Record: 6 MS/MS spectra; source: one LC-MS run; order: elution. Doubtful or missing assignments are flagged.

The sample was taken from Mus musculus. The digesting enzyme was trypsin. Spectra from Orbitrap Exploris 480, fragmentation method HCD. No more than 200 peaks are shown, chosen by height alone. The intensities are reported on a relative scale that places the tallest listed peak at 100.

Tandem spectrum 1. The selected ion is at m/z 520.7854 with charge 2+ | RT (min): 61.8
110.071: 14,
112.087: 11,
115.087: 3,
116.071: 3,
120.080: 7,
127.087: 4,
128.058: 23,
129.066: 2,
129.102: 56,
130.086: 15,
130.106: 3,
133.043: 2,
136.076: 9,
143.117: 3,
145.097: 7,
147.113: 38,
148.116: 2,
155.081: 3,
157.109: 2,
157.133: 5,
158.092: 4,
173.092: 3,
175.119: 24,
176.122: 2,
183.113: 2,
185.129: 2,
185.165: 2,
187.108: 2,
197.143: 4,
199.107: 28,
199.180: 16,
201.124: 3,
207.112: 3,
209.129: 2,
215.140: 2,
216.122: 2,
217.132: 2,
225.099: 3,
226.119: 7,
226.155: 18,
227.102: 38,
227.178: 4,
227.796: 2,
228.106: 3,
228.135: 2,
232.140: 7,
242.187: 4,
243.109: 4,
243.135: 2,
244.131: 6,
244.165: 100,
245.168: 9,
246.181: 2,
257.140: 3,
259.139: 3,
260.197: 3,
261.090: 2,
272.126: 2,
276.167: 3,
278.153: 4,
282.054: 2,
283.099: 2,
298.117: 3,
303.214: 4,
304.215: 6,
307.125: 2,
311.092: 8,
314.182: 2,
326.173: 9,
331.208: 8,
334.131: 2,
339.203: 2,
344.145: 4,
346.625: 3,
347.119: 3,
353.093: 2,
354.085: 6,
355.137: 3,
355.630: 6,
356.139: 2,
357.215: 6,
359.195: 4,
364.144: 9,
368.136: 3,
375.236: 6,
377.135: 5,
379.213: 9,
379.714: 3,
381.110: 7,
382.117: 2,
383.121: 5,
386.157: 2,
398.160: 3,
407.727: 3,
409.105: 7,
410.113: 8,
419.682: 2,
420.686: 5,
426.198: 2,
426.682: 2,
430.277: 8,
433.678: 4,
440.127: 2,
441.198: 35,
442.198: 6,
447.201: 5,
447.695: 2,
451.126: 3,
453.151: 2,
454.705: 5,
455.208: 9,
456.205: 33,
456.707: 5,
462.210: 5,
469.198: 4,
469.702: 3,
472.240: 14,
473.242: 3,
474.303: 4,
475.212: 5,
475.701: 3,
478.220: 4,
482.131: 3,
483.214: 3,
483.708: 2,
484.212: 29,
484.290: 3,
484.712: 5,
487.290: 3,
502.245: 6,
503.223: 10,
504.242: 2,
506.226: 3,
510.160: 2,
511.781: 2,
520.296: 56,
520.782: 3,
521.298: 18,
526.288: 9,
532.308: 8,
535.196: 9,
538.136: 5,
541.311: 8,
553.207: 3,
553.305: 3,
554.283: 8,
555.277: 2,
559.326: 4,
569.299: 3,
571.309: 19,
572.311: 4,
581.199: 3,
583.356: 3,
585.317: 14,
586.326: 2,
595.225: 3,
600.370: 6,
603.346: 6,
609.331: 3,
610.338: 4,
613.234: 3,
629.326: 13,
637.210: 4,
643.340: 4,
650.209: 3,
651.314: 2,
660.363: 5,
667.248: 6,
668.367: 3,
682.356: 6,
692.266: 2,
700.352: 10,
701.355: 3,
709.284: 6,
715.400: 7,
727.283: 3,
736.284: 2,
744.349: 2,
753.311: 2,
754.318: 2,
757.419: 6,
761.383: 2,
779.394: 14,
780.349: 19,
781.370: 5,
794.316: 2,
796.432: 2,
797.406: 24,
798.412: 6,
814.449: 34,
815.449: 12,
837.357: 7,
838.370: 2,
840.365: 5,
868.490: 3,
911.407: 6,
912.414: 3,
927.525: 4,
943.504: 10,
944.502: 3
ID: PEVDIKDPK
Conf.: firm
Formula: C46H77N11O16; Monoisotopic mass: 1039.5550 Da; Stretches of unproven order: none
Marked peaks:
147.113,y1
244.165,y2
359.195,y3
487.290,y4
600.370,y5
715.400,y6
943.504,y8
227.102,b2
326.173,b3
441.198,b4
554.283,b5
797.406,b7
129.102,y1-H2O
130.086,y1-NH3
226.155,y2-H2O
779.394,b7-H2O
199.107,a2
526.288,a5
511.781,p-H2O 2+
520.782,p 2+
344.145,int(EVD)
357.215,int(DIK)
472.240,int(DIKD)
130.106,y1-H2O iso1
148.116,y1 iso1
228.106,b2 iso1
245.168,y2 iso1
442.198,b4 iso1
473.242,int(DIKD) iso1
798.412,b7 iso1
944.502,y8 iso1

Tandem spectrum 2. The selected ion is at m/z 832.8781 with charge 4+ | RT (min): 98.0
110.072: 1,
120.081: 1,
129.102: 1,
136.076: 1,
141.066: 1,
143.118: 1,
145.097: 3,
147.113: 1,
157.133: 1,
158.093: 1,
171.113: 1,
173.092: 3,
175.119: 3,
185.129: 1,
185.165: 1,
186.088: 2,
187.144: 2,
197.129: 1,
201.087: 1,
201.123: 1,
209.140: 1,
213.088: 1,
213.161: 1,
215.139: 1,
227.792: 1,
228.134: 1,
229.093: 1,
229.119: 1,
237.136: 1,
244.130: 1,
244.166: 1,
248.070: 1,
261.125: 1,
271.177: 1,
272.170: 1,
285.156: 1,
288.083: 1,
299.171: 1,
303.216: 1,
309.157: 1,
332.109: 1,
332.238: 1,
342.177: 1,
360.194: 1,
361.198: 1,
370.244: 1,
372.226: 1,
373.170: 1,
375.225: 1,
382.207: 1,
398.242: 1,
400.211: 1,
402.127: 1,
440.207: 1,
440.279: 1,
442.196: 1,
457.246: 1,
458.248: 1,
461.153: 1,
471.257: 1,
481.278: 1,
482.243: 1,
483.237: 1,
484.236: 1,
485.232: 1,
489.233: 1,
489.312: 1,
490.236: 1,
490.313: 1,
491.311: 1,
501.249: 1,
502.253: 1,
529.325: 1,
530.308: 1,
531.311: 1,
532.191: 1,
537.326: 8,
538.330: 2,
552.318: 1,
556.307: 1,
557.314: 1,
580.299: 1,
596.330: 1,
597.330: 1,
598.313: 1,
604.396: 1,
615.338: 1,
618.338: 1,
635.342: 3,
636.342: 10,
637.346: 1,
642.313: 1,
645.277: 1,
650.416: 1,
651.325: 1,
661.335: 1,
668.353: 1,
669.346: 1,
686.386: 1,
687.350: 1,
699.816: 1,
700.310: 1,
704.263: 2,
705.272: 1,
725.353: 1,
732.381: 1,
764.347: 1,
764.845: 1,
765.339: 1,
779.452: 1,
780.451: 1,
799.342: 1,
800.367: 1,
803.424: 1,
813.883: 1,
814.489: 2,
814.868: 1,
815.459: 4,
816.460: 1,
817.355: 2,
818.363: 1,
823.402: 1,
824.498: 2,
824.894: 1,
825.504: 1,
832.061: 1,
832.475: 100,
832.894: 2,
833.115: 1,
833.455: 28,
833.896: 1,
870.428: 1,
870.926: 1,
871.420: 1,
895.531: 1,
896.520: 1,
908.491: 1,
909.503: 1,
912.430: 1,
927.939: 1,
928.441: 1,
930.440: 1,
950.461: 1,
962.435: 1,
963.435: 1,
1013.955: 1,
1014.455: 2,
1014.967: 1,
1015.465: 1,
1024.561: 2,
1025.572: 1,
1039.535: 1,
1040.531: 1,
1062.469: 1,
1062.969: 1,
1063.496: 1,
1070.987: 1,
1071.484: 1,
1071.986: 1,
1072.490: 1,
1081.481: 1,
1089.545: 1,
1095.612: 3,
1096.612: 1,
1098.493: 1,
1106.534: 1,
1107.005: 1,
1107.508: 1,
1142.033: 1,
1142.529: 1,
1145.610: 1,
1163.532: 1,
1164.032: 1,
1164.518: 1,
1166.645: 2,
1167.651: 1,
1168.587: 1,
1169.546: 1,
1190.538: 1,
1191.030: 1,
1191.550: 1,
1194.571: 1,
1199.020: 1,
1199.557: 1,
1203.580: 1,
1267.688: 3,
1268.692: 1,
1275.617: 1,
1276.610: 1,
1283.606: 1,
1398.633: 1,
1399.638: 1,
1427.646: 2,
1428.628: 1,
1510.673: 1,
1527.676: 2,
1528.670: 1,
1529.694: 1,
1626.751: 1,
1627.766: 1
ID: TAAESEDILANANGDDLVEDDEMEEIPHKR selected as M+2
Conf.: tentative
Other candidates: TAAESEDILANAN[Deamidated]GDDLVEDDEMEEIPHKR selected as M+1, speculative; TAAESEDILAN[Deamidated]ANGDDLVEDDEMEEIPHKR selected as M+1, speculative
Deamidation and a 13C precursor both add about 1 Da.
Marked peaks (first sequence):
175.119,y1
303.216,y2
440.279,y3
537.326,y4
650.416,y5
779.452,y6
908.491,y7
1039.535,y8
1168.587,y9
1283.606,y10
642.313,y10 2+
1398.633,y11
699.816,y11 2+
1527.676,y12
764.347,y12 2+
1626.751,y13
813.883,y13 2+
870.428,y14 2+
927.939,y15 2+
1013.955,y17 2+
1070.987,y18 2+
1163.532,y20 2+
1199.020,y21 2+
173.092,b2
244.130,b3
373.170,b4
704.263,b7
817.355,b8
930.440,b9
158.093,y1-NH3
1510.673,y12-NH3
1062.469,y18-NH3 2+
1190.538,y21-NH3 2+
442.196,b5-H2O
799.342,b8-H2O
912.430,b9-H2O
1098.493,b11-NH3
1169.546,b12-NH3
145.097,a2
288.083,int(GDD)
299.171,int(LAN)
332.109,int(SED)
402.127,int(NGDD)
461.153,int(ESED)
110.072,immonium H
538.330,y4 iso1
705.272,b7 iso1
764.845,y12 2+ iso1
780.451,y6 iso1
818.363,b8 iso1
870.926,y14 2+ iso1
871.420,y14 2+ iso2
928.441,y15 2+ iso1
1014.455,y17 2+ iso1
1040.531,y8 iso1
1062.969,y18-NH3 2+ iso1
1071.484,y18 2+ iso1
1071.986,y18 2+ iso2
1072.490,y18 2+ iso3
1164.032,y20 2+ iso1
1191.030,y21-NH3 2+ iso1
1399.638,y11 iso1
1528.670,y12 iso1
1627.766,y13 iso1

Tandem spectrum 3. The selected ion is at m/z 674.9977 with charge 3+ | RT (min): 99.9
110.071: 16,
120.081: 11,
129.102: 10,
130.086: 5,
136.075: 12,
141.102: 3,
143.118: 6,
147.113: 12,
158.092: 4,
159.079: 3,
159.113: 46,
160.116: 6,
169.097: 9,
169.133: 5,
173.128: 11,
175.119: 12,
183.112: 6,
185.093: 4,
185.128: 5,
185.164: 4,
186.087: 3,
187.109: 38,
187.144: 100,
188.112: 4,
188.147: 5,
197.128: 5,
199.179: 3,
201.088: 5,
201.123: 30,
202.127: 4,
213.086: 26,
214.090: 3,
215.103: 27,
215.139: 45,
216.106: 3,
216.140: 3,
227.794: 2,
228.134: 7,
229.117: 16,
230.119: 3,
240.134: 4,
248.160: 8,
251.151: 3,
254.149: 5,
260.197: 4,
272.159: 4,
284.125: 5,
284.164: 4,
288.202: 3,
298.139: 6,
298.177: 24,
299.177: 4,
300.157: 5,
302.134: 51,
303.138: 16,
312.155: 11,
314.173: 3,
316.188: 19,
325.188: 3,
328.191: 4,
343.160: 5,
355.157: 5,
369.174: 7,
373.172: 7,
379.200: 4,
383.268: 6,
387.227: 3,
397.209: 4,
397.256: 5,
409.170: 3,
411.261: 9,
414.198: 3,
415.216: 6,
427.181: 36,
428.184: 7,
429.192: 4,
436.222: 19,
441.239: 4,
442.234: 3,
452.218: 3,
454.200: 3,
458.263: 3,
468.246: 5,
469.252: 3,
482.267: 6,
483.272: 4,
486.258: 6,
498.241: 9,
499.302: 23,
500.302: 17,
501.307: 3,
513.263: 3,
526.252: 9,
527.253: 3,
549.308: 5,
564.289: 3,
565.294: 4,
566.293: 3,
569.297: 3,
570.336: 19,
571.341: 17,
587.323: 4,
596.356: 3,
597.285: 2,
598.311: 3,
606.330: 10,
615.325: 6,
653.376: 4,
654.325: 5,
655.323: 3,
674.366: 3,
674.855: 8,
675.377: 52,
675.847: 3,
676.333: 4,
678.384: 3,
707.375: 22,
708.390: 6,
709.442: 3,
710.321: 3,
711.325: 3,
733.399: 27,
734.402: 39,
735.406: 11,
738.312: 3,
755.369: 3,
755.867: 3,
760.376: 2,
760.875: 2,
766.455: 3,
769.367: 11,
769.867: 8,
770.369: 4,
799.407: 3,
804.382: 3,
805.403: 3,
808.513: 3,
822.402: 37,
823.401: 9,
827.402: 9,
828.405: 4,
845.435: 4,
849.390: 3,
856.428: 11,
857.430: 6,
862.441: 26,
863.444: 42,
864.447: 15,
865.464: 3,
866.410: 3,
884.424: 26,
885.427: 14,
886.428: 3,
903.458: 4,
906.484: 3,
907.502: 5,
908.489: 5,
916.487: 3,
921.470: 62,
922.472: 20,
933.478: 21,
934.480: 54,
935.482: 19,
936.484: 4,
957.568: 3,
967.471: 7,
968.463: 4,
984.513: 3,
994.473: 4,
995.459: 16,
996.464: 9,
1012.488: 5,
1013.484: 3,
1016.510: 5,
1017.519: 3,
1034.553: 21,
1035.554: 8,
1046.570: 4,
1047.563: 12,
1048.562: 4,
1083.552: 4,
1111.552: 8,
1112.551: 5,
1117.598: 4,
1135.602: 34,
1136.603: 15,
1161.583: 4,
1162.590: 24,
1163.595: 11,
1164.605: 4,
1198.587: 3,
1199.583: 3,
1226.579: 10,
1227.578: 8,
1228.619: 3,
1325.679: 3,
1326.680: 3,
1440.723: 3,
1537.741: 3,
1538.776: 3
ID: VDISAPDVDVQGPDW[Dioxidation]HLK
Conf.: good
Formula: C89H135N23O31; Monoisotopic mass: 2021.9694 Da; Stretches of unproven order: V1-D2, I3-S4, P6-V8, P13-D14
Marked peaks:
147.113,y1
260.197,y2
397.256,y3
615.325,y4
827.402,y6
884.424,y7
1012.488,y8
1111.552,y9
1226.579,y10
1537.741,y13
769.367,y13 2+
215.103,b2
415.216,b4
486.258,b5
129.102,y1-H2O
130.086,y1-NH3
866.410,y7-H2O
994.473,y8-H2O
995.459,y8-NH3
654.325,y11-H2O 2+
397.209,b4-H2O
468.246,b5-H2O
565.294,b6-H2O
187.109,a2
387.227,a4
458.263,a5
110.071,immonium H
188.112,a2 iso1
216.106,b2 iso1
469.252,b5-H2O iso1
566.293,b6-H2O iso1
769.867,y13 2+ iso1
770.369,y13 2+ iso2
828.405,y6 iso1
885.427,y7 iso1
886.428,y7 iso2
996.464,y8-NH3 iso1
1013.484,y8 iso1
1112.551,y9 iso1
1227.578,y10 iso1

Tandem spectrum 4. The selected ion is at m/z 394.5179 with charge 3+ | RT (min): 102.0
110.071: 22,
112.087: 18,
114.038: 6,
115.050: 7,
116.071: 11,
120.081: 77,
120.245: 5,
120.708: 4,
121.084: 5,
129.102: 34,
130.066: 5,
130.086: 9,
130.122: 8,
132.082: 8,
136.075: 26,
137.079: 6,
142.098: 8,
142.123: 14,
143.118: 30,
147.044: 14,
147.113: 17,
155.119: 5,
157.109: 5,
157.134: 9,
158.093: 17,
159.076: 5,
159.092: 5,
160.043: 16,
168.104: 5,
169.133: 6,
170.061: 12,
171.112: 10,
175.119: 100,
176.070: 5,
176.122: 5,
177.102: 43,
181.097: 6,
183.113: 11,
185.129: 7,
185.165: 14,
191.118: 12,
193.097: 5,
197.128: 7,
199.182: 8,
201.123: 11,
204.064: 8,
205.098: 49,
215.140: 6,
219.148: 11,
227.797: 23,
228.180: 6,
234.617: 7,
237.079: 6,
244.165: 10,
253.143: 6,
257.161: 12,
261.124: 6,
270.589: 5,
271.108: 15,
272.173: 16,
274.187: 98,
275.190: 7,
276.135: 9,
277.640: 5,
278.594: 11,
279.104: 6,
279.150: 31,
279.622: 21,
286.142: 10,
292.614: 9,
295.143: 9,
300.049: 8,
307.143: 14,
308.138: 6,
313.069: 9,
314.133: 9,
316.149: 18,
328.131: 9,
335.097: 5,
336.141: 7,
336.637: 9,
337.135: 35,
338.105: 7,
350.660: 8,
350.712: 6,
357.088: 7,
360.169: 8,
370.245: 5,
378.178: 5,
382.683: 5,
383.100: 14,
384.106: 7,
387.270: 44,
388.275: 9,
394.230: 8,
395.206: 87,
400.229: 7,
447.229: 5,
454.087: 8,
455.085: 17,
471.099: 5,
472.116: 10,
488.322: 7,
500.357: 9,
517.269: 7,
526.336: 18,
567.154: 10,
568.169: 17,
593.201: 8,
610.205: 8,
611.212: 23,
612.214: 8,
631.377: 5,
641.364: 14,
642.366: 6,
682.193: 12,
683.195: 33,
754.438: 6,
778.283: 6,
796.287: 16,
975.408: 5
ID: LGDDIDLIVR plus an iron(III) ion in place of three protons (+52.911 Da), site not determined
Conf.: good
Marked peaks:
175.119,y1
274.187,y2
387.270,y3
500.357,y4
171.112,b2
286.142,b3
454.087,b4
567.154,b5
682.193,b6
157.109,y1-H2O
158.093,y1-NH3
257.161,y2-NH3
370.245,y3-NH3
143.118,a2
112.087,immonium R-NH3
176.122,y1 iso1
275.190,y2 iso1
388.275,y3 iso1

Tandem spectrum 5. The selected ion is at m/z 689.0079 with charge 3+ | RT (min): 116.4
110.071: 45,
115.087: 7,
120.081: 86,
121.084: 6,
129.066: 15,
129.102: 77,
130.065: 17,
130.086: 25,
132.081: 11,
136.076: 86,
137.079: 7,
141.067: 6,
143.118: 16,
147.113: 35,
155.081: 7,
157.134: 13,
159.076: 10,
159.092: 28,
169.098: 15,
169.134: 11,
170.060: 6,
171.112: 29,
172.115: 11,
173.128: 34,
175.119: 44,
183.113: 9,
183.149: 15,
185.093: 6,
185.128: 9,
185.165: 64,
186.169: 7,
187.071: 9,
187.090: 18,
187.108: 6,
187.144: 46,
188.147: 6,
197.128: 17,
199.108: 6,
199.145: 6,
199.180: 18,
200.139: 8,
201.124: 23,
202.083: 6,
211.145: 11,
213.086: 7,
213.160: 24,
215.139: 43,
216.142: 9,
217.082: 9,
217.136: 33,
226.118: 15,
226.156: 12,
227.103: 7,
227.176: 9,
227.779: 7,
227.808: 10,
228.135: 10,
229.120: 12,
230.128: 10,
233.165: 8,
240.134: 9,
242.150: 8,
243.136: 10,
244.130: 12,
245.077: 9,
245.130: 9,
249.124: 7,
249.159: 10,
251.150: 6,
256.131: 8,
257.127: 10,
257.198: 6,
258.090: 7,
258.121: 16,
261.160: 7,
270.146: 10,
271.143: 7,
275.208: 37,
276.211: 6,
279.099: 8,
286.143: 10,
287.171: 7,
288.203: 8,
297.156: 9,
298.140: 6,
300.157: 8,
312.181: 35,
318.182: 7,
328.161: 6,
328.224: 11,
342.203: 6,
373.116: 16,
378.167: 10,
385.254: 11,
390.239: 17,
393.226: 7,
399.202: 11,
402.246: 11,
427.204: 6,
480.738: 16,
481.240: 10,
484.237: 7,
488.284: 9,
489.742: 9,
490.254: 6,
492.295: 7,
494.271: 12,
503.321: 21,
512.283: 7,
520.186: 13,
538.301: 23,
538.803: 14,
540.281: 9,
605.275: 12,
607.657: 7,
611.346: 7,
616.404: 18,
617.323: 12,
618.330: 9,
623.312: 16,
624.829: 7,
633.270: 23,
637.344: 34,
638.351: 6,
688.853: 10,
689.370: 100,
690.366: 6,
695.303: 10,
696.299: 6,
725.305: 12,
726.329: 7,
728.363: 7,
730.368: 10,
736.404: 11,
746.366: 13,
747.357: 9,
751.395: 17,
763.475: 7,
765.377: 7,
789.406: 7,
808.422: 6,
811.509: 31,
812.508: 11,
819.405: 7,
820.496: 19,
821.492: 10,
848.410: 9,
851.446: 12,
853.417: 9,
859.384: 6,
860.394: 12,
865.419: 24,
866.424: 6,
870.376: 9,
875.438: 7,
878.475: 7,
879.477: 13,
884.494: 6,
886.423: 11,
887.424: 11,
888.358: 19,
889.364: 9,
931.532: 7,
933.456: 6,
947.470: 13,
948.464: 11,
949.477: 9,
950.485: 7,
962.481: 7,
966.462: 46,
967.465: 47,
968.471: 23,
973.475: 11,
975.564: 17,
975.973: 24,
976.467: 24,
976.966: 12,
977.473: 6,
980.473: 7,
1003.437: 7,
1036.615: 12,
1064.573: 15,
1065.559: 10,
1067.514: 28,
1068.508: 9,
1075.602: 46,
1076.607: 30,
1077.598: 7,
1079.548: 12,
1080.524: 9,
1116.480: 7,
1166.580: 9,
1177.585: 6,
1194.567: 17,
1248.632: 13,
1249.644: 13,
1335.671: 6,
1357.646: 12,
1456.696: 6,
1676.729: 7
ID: LGGSLADSYLDEGFLLDKK and an aluminium ion in place of three protons (+23.958 Da), position not fixed by the fragments
Conf.: good
Marked peaks:
147.113,y1
275.208,y2
390.239,y3
503.321,y4
616.404,y5
763.475,y6
820.496,y7
1064.573,y9
171.112,b2
228.135,b3
725.305,b8
888.358,b9
1116.480,b11
129.102,y1-H2O
130.086,y1-NH3
257.198,y2-H2O
187.108,y3-NH3 2+
931.532,y8-H2O
967.465,y18-H2O 2+
297.156,b4-H2O
870.376,b9-H2O
143.118,a2
200.139,a3
202.083,int(GGS)
318.182,int(GFL)
342.203,int(LLD)
120.081,immonium F
136.076,immonium Y
121.084,immonium F iso1
137.079,immonium Y iso1
276.211,y2 iso1
821.492,y7 iso1
889.364,b9 iso1

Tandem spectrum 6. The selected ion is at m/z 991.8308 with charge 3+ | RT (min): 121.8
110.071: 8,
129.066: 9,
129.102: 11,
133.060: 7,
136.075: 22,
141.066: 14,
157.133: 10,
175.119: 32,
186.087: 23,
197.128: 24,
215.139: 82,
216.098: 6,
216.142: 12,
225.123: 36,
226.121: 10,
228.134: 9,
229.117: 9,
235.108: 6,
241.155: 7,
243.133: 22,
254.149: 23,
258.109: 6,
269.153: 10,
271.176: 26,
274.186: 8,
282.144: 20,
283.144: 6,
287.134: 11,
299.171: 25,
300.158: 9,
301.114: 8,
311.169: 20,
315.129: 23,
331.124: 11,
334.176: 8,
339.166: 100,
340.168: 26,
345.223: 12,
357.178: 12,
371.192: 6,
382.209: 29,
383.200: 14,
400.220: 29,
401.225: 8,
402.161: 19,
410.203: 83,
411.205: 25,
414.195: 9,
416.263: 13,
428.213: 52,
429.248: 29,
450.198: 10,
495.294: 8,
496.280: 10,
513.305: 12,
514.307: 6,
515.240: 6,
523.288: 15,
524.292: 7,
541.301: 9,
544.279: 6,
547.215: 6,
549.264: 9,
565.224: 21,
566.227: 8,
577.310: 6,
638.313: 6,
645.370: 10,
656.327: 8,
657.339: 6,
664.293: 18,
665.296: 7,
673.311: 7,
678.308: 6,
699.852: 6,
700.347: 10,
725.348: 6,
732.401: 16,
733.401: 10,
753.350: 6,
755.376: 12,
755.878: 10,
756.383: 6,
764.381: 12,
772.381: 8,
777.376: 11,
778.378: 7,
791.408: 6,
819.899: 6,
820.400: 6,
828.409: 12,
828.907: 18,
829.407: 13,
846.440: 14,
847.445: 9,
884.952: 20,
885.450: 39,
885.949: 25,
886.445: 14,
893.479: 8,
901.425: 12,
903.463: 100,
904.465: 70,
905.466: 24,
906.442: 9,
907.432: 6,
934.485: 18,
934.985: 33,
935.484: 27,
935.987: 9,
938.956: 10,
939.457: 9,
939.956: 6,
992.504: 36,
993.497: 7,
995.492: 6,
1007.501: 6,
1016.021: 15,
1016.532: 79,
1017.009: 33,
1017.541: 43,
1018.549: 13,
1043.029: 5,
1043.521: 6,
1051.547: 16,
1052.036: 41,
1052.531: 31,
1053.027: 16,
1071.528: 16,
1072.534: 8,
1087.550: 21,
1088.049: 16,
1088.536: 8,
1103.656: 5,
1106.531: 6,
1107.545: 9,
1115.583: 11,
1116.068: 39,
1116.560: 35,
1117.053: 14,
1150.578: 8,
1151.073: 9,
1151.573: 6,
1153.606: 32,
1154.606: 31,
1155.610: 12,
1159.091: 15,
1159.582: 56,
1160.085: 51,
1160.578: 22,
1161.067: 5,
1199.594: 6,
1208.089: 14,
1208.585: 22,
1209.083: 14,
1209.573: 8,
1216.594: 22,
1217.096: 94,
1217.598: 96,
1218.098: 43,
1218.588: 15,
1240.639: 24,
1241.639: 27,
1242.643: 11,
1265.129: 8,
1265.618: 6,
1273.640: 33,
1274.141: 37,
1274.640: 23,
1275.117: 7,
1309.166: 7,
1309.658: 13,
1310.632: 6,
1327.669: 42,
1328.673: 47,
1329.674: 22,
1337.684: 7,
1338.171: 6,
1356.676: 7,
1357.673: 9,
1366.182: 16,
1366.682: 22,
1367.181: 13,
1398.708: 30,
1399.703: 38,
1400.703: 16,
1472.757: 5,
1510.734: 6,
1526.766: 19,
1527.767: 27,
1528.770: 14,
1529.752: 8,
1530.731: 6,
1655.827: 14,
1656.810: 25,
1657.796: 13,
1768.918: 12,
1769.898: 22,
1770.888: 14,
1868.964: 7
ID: ELGGAIDSGAAYVLEQ[Deamidated]ASSHIGNSTQAAVR
Conf.: tentative
Other candidates: ELGGAIDSGAAYVLEQASSHIGNSTQAAVR selected as M+1, speculative
Deamidation and a 13C precursor both add about 1 Da.
Marked peaks (first sequence):
175.119,y1
274.186,y2
345.223,y3
416.263,y4
645.370,y6
732.401,y7
846.440,y8
903.463,y9
1016.532,y10
1153.606,y11
577.310,y11 2+
1240.639,y12
1327.669,y13
1398.708,y14
699.852,y14 2+
1527.767,y15
764.381,y15 2+
1656.810,y16
828.907,y16 2+
1769.898,y17
885.450,y17 2+
1868.964,y18
934.985,y18 2+
1052.036,y20 2+
1087.550,y21 2+
1116.068,y22 2+
1159.582,y23 2+
1217.096,y24 2+
1273.640,y25 2+
1309.166,y26 2+
1337.684,y27 2+
1366.182,y28 2+
243.133,b2
300.158,b3
357.178,b4
428.213,b5
541.301,b6
656.327,b7
1309.658,y13-H2O
1310.632,y13-NH3
1510.734,y15-NH3
755.376,y15-H2O 2+
819.899,y16-H2O 2+
1007.501,y19-H2O 2+
1043.029,y20-H2O 2+
1107.545,y22-NH3 2+
1150.578,y23-H2O 2+
1208.089,y24-H2O 2+
1265.129,y25-NH3 2+
1328.673,y27-H2O 2+
1357.673,y28-NH3 2+
225.123,b2-H2O
282.144,b3-H2O
339.166,b4-H2O
410.203,b5-H2O
523.288,b6-H2O
638.313,b7-H2O
725.348,b8-H2O
215.139,a2
400.220,a5
513.305,a6
129.066,int(GA)
186.087,int(GGA)
216.098,int(SGA)
228.134,int(LGG)
235.108,int(AY)
287.134,int(SGAA)
299.171,int(LGGA)
331.124,int(DSGA)
334.176,int(AYV)
110.071,immonium H
136.075,immonium Y
216.142,a2 iso1
283.144,b3-H2O iso1
340.168,b4-H2O iso1
401.225,a5 iso1
411.205,b5-H2O iso1
514.307,a6 iso1
524.292,b6-H2O iso1
733.401,y7 iso1
755.878,y15-H2O 2+ iso1
756.383,y15-H2O 2+ iso2
820.400,y16-H2O 2+ iso1
829.407,y16 2+ iso1
847.445,y8 iso1
885.949,y17 2+ iso1
886.445,y17 2+ iso2
904.465,y9 iso1
905.466,y9 iso2
935.484,y18 2+ iso1
935.987,y18 2+ iso2
1017.541,y10 iso1
1018.549,y10 iso2
1052.531,y20 2+ iso1
1053.027,y20 2+ iso2
1088.049,y21 2+ iso1
1116.560,y22 2+ iso1
1117.053,y22 2+ iso2
1151.073,y23-H2O 2+ iso1
1151.573,y23-H2O 2+ iso2
1154.606,y11 iso1
1155.610,y11 iso2
1160.085,y23 2+ iso1
1160.578,y23 2+ iso2
1208.585,y24-H2O 2+ iso1
1209.083,y24-H2O 2+ iso2
1217.598,y24 2+ iso1
1218.098,y24 2+ iso2
1241.639,y12 iso1
1242.643,y12 iso2
1274.141,y25 2+ iso1
1274.640,y25 2+ iso2
1366.682,y28 2+ iso1
1367.181,y28 2+ iso2
1399.703,y14 iso1
1400.703,y14 iso2
1528.770,y15 iso1
1770.888,y17 iso1